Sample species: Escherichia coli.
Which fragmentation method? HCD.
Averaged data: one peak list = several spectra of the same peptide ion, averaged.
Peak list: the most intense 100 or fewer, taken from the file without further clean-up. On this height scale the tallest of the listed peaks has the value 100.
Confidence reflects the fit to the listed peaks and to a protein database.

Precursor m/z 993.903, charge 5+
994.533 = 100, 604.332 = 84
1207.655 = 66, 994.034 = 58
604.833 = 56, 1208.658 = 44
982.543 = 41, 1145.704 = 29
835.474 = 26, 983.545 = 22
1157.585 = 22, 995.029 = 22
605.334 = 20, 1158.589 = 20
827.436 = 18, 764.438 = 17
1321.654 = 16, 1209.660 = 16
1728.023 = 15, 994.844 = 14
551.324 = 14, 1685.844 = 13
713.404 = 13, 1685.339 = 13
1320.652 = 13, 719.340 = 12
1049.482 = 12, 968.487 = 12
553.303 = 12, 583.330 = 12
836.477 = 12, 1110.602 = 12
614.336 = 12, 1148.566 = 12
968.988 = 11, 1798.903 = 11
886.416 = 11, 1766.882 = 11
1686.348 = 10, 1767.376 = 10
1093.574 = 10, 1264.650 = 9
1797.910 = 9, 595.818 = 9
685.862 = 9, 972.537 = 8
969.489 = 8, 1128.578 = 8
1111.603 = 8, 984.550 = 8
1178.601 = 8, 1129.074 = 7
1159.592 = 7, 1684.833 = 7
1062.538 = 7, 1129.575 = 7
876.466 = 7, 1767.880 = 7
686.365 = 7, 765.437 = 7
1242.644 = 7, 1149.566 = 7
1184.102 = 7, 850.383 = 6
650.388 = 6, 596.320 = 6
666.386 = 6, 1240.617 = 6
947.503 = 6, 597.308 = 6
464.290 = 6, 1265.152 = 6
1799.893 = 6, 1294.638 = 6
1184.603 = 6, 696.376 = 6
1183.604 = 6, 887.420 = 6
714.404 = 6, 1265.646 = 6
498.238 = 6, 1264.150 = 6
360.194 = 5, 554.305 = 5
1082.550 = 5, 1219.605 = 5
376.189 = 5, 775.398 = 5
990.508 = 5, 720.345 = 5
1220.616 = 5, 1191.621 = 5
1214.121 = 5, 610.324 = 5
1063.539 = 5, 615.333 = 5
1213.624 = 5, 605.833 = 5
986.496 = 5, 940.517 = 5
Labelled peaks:
y4	464.290
y5	551.324
y6	650.388
y7	764.438
y8	835.474
y9	982.543
y10	1110.602
y11	1207.655
y11++	604.332
y12++	685.862
y17	1797.910
y21++	1128.578
y23++	1213.624
y24++	1264.150
b9	940.517
y10-NH3	1093.574
y11-NH3++	595.818
precursor-NH3^5	990.508
int(PFGNVV)	614.336
y11-NH3++ M+1	596.320
y11++ M+1	604.833
y11++ M+2	605.334
y11++ M+3	605.833
int(PFGNVV) M+1	615.333
y12++ M+1	686.365
y7 M+1	765.437
y8 M+1	836.477
y9 M+1	983.545
y9 M+2	984.550
y10 M+1	1111.603
y21++ M+1	1129.074
y21++ M+2	1129.575
y11 M+1	1208.658
y11 M+2	1209.660
y23++ M+1	1214.121
y24++ M+1	1264.650
y24++ M+2	1265.152
y24++ M+3	1265.646
y17 M+1	1798.903
y17 M+2	1799.893
Proposed sequence: VQPFGNVVVYADMTGKEVIDYLTAVAQMKPDSGAYPQFANVSFVAK (prob. 0.90)
Molecular formula: C227H346N54O67S2 | Protein: Protein UshA (ushA, P07024) | Protein positions: 426-471 | Species: Escherichia coli | Order not fixed by the main ion series: V1-V9, Y10-L22, A24-V25, A26-K29, P30-A34, F43-K46